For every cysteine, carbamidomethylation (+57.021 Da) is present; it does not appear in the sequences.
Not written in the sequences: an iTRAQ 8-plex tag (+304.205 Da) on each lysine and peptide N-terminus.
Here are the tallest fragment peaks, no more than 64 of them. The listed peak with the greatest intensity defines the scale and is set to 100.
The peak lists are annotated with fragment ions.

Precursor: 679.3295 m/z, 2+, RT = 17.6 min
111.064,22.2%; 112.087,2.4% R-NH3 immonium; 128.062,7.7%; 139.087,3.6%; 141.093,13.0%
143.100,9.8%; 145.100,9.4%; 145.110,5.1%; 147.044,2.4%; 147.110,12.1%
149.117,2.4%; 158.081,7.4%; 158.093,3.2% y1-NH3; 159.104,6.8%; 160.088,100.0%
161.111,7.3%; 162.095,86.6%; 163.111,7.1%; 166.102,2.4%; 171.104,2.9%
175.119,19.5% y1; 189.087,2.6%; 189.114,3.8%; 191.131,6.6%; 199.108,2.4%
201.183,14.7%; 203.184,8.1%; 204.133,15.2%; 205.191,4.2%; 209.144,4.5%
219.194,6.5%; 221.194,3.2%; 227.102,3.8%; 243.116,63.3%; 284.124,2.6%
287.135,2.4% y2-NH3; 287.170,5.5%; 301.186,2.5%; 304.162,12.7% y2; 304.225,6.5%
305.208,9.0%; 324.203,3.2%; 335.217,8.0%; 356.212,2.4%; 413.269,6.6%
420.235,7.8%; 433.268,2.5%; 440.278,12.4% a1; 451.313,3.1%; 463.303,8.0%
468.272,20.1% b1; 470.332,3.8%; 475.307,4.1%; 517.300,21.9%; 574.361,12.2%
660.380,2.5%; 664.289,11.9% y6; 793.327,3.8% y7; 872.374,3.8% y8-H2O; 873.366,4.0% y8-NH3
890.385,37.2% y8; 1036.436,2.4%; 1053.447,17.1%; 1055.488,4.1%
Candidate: YPEGSSEER (99%)
Precursor error: -1.5 ppm
Intensity explained: 19%
Precursor neutral mass: 1356.644 Da
Residues the ladder does not order: G4-E7

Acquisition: This one is from Homo sapiens. Enzyme used for proteolysis: trypsin. The measurements were made on Q Exactive.